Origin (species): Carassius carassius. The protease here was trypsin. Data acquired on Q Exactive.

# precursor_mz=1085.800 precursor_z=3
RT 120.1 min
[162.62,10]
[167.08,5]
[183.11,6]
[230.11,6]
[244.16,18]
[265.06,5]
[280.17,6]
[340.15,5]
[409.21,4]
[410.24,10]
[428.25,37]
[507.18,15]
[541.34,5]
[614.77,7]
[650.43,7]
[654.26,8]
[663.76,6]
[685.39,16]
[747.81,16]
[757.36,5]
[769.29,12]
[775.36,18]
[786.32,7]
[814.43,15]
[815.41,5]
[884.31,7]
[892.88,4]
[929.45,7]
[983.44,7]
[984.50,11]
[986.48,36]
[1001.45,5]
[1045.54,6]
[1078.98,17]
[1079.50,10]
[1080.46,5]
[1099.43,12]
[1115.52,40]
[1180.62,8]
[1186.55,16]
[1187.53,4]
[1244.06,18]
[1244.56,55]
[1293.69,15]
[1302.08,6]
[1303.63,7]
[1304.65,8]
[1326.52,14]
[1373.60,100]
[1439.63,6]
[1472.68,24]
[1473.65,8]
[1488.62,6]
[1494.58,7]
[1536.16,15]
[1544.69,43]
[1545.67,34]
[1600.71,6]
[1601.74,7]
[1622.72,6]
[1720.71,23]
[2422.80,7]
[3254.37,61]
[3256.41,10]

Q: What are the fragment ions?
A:
y2 +PK	244.16
y4 +PS	428.25
y5 +L	541.34
y7 +GS	685.39
y8 +E	814.43
y9 +D	929.45
y10 +G	986.48
y11 +E	1115.52
y12 +E	1244.56
y13 +E	1373.60
y14 +V	1472.68
y20 2+	1078.98
y22 2+ +SK	1186.55
y23 2+ +D	1244.06
y26 2+ +EFD	1439.63
b2 +PS[Phospho]	265.06
b4 +IE	507.18
b5 +F	654.26
b6 +D	769.29
b7 +D	884.31
b9 +SK	1099.43
y4-H2O	410.24
b2-H3PO4	167.08
b3-H3PO4	280.17
b4-H3PO4	409.21
b7-H3PO4	786.32
b9-H3PO4	1001.45

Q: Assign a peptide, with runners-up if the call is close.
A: PS[Phospho]IEFDDSKPSWADQVEEEGDEGSLPSPK
Confidence: near certain

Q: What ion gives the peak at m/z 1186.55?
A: m/z 1186.55 is y22 2+: the last 22 residues (SKPSWADQVEEEGDEGSLPSPK), charge 2+.

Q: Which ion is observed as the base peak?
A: m/z 1373.60 represents y13, namely the last 13 residues (EEEGDEGSLPSPK), charge 1+.

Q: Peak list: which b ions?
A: b2, b4, b5, b6, b7 and b9.